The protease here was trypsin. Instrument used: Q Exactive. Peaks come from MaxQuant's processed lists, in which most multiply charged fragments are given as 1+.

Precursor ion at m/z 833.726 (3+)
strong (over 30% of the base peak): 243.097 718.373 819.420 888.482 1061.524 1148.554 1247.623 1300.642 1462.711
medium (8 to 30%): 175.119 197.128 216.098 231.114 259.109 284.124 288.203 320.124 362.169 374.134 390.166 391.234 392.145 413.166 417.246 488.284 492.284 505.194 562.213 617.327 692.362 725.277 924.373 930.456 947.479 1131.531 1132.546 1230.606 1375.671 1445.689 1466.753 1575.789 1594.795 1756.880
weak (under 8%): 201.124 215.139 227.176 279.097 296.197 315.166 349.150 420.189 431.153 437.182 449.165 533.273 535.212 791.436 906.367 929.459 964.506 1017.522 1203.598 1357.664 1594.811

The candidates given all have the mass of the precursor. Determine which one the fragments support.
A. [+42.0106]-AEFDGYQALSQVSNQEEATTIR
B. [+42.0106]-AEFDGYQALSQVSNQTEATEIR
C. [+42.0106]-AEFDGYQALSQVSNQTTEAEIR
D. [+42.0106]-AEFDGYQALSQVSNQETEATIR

Option: C; peptide: [+42.0106]-AEFDGYQALSQVSNQTTEAEIR.

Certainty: 99%
Fragment annotation: 175.12 [y1], 201.12 [internal LS], 216.10 [internal SQ], 243.10 [b2], 288.20 [y2], 315.17 [internal SQV], 320.12 [internal FDG], 349.15 [internal GYQ], 362.17 [a3], 374.13 [internal EFD-18], 390.17 [b3], 392.15 [internal EFD], 417.25 [y3], 420.19 [internal GYQA], 449.17 [internal EFDG], 488.28 [y4], 505.19 [b4], 562.21 [b5], 617.33 [y5], 718.37 [y6], 725.28 [b6], 819.42 [y7], 906.37 [b8-18], 924.37 [b8], 930.46 [y8-17], 947.48 [y8], 1061.52 [y9], 1131.53 [y10-17], 1148.55 [y10], 1230.61 [y11-17], 1247.62 [y11], 1357.66 [y12-18], 1375.67 [y12], 1445.69 [y13-17], 1462.71 [y13], 1575.79 [y14], 1756.88 [y16-18]